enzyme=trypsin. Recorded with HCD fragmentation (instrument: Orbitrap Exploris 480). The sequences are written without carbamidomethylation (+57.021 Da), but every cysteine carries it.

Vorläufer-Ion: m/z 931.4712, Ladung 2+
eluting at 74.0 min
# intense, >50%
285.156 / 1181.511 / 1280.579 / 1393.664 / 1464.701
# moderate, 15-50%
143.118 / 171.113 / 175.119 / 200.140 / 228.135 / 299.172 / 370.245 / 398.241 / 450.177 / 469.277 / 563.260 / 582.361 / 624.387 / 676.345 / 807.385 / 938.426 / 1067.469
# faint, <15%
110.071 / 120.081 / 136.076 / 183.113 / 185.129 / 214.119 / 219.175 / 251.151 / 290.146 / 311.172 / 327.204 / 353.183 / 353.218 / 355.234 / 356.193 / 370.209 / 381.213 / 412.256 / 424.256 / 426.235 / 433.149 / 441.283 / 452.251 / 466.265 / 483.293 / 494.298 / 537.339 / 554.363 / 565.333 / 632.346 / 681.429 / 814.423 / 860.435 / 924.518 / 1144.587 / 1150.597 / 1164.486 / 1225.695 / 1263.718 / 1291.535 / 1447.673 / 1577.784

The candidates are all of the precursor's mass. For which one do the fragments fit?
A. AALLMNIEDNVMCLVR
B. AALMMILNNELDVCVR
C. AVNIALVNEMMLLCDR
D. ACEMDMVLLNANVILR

C

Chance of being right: 99%
Peak assignments:
143.118,a2
171.113,b2
175.119,y1
185.129,int. IA
200.140,int. NI-CO
214.119,int. VN
228.135,int. NI
285.156,b3
290.146,y2
299.172,int. NIA
327.204,int. VNI
370.245,a4
381.213,b4-NH3
398.241,b4
412.256,int. NIAL
433.149,y3-NH3
441.283,a5
450.177,y3
452.251,b5-NH3
469.277,b5
554.363,a6
563.260,y4
565.333,b6-NH3
582.361,b6
676.345,y5
681.429,b7
807.385,y6
924.518,b9
938.426,y7
1067.469,y8
1164.486,y9-NH3
1181.511,y9
1280.579,y10
1393.664,y11
1447.673,y12-NH3
1464.701,y12
1577.784,y13
Probable co-eluting peptide: HIFLLPNNSNIIMAAGQVNELIEDK/3 at m/z 931.83, with b2 251.151, b5 624.387, y7 860.435, y10 1144.587, b10 1150.597